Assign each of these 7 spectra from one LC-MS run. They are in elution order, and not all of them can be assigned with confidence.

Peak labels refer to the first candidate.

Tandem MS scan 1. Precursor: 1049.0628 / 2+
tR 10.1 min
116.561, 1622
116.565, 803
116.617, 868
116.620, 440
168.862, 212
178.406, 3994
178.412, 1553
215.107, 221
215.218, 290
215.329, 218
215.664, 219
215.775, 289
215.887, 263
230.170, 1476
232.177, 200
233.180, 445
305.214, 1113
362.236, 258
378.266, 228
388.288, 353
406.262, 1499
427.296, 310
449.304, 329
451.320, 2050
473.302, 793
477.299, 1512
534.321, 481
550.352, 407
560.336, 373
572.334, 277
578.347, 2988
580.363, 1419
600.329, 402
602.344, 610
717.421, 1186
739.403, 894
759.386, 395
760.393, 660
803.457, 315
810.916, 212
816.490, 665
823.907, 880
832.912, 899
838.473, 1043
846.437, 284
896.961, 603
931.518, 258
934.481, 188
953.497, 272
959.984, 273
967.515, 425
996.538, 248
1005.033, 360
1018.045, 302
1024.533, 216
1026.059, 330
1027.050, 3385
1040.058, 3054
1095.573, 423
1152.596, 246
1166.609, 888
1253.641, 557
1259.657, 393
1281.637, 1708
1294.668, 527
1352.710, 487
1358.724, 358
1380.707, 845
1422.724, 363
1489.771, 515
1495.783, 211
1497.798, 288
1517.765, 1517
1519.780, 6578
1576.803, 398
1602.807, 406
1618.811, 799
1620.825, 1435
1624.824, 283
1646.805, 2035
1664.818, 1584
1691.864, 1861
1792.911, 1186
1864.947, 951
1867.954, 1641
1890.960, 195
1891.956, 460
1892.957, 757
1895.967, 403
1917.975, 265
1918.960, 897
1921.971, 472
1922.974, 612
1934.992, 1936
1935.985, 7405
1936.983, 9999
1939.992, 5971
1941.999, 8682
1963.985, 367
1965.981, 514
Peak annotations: 451.320: y1 +K[+304.2071], 580.363: y2 +E, 717.421: y3 +H, 816.490: y4 +V, 967.515: y5 +E[+21.9819], 1095.573: y6 +Q, 1166.609: y7 +A, 1294.668: y8 +Q, 1422.724: y9 +Q, 1519.780: y10 +P, 760.393: y10 2+, 1620.825: y11 +T, 810.916: y11 2+, 1691.864: y12 +A, 846.437: y12 2+, 406.262: b1 +[+304.2071]-T, 477.299: b2 +A, 578.347: b3 +T, 803.457: b5 +PQ, 931.518: b6 +Q, 1281.637: b9 +AQE[+21.9819], 1380.707: b10 +V, 1517.765: b11 +H, 759.386: b11 2+, 1646.805: b12 +E, 823.907: b12 2+, 1602.807: y11-H2O, 560.336: b3-H2O, 378.266: a1, 449.304: a2, 550.352: a3, 1253.641: a9, 1352.710: a10, 1489.771: a11, 1618.811: a12, 1040.058: parent-H2O 2+, 305.214: tag ion
Peptide call: [+304.2071]-TATPQQAQEVHEK[+304.2071] with a sodium ion in place of a proton (+21.982 Da) (unlocalised) (very likely, 90%)

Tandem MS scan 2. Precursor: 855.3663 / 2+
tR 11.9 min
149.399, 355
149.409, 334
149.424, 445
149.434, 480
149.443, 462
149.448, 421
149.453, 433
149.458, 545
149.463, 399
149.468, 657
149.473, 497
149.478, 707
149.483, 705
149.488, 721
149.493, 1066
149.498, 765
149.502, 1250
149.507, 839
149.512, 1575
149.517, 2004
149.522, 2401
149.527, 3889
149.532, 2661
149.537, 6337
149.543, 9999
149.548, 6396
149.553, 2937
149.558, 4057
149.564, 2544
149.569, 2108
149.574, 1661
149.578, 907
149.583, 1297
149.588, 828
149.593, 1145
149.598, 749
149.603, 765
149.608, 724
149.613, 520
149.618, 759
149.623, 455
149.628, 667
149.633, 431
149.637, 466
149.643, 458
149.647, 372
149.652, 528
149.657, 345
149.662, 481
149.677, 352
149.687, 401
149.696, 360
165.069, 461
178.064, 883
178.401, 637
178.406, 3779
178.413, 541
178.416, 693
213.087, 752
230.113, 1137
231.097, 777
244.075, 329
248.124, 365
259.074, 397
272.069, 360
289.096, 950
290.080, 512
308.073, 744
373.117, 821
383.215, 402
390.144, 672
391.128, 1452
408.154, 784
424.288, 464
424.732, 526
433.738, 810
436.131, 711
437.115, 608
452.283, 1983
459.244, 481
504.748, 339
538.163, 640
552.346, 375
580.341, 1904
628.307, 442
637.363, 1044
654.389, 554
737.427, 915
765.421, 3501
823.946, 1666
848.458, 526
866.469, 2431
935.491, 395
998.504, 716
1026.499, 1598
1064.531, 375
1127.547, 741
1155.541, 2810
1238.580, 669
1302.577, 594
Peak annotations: 248.124: y2 +QT, 408.154: y3 +C[+57.0215], 452.283: b1 +[+304.2071]-F, 580.341: b2 +Q, 637.363: b3 +G, 765.421: b4 +Q, 866.469: b5 +T, 1026.499: b6 +C[+57.0215], 1155.541: b7 +E, 1302.577: b8 +M[+15.9949], 230.113: y2-H2O, 231.097: y2-NH3, 390.144: y3-H2O, 391.128: y3-NH3, 538.163: y4-NH3, 848.458: b5-H2O, 1238.580: b8-CH4SO, 424.288: a1, 552.346: a2, 737.427: a4, 998.504: a6, 1127.547: a7
Peptide call: [+304.2071]-FQGQTC[+57.0215]EM[+15.9949]C[+57.0215]QT (near certain, 99%)

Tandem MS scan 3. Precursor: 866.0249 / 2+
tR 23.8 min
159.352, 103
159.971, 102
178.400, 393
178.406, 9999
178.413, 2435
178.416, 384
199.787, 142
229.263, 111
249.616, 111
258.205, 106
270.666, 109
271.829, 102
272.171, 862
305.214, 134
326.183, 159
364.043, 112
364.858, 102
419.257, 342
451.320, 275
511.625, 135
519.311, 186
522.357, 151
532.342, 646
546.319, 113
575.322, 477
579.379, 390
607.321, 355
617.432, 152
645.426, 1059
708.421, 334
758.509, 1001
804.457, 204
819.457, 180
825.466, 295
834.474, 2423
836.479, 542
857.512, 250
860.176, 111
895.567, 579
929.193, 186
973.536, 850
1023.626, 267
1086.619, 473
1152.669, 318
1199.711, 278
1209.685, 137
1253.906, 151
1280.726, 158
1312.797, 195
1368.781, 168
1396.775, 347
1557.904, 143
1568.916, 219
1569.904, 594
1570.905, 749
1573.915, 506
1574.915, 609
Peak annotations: 451.320: y1 +K[+304.2071], 522.357: y2 +A, 579.379: y3 +G, 708.421: y4 +E, 836.479: y5 +Q, 973.536: y6 +H, 1086.619: y7 +L, 1199.711: y8 +L, 1312.797: y9 +L, 419.257: b1 +[+304.2071]-N, 532.342: b2 +L, 645.426: b3 +L, 758.509: b4 +L, 895.567: b5 +H, 1023.626: b6 +Q, 1152.669: b7 +E, 1209.685: b8 +G, 1280.726: b9 +A, 819.457: y5-NH3, 617.432: a3, 857.512: parent-NH3 2+, 305.214: tag ion
Peptide call: [+304.2071]-NLLLHQEGAK[+304.2071] (near certain, 99%)

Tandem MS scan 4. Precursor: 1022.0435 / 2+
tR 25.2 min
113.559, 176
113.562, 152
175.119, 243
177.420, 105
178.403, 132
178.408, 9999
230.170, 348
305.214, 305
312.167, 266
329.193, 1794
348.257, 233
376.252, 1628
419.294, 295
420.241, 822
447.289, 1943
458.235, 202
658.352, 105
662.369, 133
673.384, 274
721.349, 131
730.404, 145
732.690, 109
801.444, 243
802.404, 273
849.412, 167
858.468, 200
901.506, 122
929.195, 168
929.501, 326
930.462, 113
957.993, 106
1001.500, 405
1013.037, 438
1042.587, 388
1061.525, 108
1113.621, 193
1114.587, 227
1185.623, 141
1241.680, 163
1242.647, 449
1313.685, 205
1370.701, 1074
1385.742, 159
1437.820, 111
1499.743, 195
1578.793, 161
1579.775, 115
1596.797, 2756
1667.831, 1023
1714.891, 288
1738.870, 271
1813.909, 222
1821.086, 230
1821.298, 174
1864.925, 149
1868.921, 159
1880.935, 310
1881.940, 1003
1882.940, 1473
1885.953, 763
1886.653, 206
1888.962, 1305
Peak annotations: 175.119: y1 +R, 329.193: y3 +PG, 458.235: y4 +E, 658.352: y6 +SL, 802.404: y8 +GS, 930.462: y9 +Q, 1001.500: y10 +A, 1114.587: y11 +L, 1185.623: y12 +A, 1242.647: y13 +G, 1313.685: y14 +A, 1370.701: y15 +G, 1499.743: y16 +E, 1596.797: y17 +P, 1667.831: y18 +A, 376.252: b1 +[+304.2071]-A, 447.289: b2 +A, 673.384: b4 +PE, 730.404: b5 +G, 801.444: b6 +A, 858.468: b7 +G, 929.501: b8 +A, 1042.587: b9 +L, 1113.621: b10 +A, 1241.680: b11 +Q, 1385.742: b13 +GS, 1714.891: b16 +SLE, 312.167: y3-NH3, 1578.793: y17-H2O, 1579.775: y17-NH3, 348.257: a1, 419.294: a2, 901.506: a8, 1013.037: parent-H2O 2+, 305.214: tag ion
Peptide call: [+304.2071]-AAPEGAGALAQGSSLEPGR (near certain, 99%)

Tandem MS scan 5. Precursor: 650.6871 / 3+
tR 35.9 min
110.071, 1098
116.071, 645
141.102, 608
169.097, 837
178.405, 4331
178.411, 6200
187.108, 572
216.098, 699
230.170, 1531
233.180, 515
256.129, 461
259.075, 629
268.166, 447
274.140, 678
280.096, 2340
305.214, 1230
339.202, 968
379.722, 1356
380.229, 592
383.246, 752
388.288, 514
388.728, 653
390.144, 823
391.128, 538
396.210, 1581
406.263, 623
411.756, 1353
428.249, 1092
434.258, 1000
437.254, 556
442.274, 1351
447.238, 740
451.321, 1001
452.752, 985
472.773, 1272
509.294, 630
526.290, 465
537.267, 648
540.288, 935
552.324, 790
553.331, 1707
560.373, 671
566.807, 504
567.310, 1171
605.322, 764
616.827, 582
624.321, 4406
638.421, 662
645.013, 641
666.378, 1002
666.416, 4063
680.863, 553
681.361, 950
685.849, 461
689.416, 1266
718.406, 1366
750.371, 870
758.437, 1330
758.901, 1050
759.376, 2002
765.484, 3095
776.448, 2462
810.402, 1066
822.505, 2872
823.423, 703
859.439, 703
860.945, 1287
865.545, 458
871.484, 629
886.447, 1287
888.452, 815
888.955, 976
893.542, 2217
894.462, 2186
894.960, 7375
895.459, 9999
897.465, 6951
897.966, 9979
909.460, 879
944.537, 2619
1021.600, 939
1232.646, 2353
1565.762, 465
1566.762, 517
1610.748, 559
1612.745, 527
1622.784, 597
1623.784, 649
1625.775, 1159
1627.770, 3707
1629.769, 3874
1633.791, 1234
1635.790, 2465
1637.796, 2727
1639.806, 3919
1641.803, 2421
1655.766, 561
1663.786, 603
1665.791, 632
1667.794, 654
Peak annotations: nothing assigned
Peptide call: no reliable match

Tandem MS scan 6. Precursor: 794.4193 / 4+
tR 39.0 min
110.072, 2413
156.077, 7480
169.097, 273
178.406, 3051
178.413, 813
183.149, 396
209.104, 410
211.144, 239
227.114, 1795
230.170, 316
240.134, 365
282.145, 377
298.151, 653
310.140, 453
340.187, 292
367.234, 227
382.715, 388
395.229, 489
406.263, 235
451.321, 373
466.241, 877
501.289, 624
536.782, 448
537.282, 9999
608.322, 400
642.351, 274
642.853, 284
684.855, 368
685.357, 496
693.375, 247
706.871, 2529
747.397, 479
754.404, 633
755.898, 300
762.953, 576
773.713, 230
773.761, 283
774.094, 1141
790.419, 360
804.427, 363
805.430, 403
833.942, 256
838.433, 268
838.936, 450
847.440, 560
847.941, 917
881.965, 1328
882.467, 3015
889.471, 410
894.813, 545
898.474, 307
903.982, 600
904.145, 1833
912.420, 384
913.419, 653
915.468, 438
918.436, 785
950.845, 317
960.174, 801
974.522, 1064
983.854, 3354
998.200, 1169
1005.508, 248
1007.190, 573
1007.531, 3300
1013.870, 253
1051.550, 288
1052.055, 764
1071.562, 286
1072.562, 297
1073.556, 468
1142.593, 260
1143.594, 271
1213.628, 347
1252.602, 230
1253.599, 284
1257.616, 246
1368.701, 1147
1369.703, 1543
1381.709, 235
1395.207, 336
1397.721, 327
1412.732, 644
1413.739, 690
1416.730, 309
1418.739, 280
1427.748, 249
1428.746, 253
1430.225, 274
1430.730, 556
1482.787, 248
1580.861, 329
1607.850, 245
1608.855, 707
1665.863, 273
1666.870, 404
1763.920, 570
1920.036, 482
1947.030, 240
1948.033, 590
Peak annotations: 156.077: y1 +H, 227.114: y2 +A, 298.151: y3 +A, 466.241: y5 +PA, 915.468: y10, 1071.562: y11 +R, 1368.701: y14 +PAE, 684.855: y14 2+, 1665.863: y17 +PSL, 881.965: y18 2+ +P, 1051.550: y21 2+ +PLE, 406.263: b1 +[+304.2071]-T, 608.322: b3 +SD, 382.715: b4 2+ +R, 1073.556: b7 +PPD, 537.282: b7 2+, 642.351: b9 2+ +PL, 1412.732: b10 +E, 706.871: b10 2+, 847.440: b13 2+ +PPS, 903.982: b14 2+ +L, 805.430: b20 3+, 209.104: y2-H2O, 747.397: b4-NH3, 838.433: b13-H2O 2+, 169.097: int(PA), 183.149: int(PL-CO), 211.144: int(PL), 240.134: int(PAA), 282.145: int(PPS), 310.140: int(PPD), 340.187: int(PLE), 395.229: int(PPSL), 110.072: immonium H, 642.853: b9 2+ isotope, 685.357: y14 2+ isotope, 838.936: b13-H2O 2+ isotope, 847.941: b13 2+ isotope, 1072.562: y11 isotope, 1369.703: y14 isotope, 1413.739: b10 isotope, 1666.870: y17 isotope
Peptide call: [+304.2071]-TSDRPPDPLEPPSLPAERPGPPTPAAAH (near certain, 99%)

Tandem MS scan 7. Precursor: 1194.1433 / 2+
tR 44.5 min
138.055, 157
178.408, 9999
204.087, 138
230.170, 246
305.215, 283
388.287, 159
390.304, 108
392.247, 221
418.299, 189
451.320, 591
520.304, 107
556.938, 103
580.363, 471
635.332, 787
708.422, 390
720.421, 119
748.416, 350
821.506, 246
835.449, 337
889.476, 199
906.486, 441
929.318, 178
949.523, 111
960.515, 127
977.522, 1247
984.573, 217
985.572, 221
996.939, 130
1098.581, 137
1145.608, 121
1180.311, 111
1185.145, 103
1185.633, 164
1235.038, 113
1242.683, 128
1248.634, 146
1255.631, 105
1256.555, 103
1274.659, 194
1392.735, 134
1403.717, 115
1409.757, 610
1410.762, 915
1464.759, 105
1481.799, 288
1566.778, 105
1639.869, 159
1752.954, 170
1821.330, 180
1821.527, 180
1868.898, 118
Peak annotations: 451.320: y1 +K[+304.2071], 580.363: y2 +E, 708.422: y3 +Q, 821.506: y4 +L, 984.573: y5 +Y, 1409.757: y9, 392.247: b1 +[+304.2071]-S, 520.304: b2 +Q, 635.332: b3 +D, 748.416: b4 +L, 835.449: b5 +S, 906.486: b6 +A, 977.522: b7 +A, 1145.608: b9 +PA, 1274.659: b10 +E, 1392.735: y9-NH3, 720.421: a4, 949.523: a7, 305.215: tag ion, 985.572: y5 isotope, 1410.762: y9 isotope
Peptide call: [+304.2071]-SQDLSAAPAEQYLQEK[+304.2071] via the M+1 peak (very likely, 85%); or [+304.2071]-SQDLSAAPAEQ[+0.9840]YLQEK[+304.2071] (long shot, 15%)

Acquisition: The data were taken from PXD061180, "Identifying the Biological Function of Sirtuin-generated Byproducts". Sampled organism(s): Homo sapiens. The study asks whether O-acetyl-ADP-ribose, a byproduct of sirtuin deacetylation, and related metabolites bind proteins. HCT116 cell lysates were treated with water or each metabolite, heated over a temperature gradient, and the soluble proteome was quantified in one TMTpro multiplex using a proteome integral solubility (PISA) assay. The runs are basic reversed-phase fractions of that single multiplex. Sample conditions: strain: HCT116; material: cell lysate; extract: soluble fraction after 48-58 °C heat gradient; multiplexed treatments: water control, O-acetyl-ADP-ribose, ADP-ribose, nicotinamide, NAD, AMP (1 mM each). Enzyme used for proteolysis: trypsin. Acquired on Orbitrap Fusion Lumos with HCD.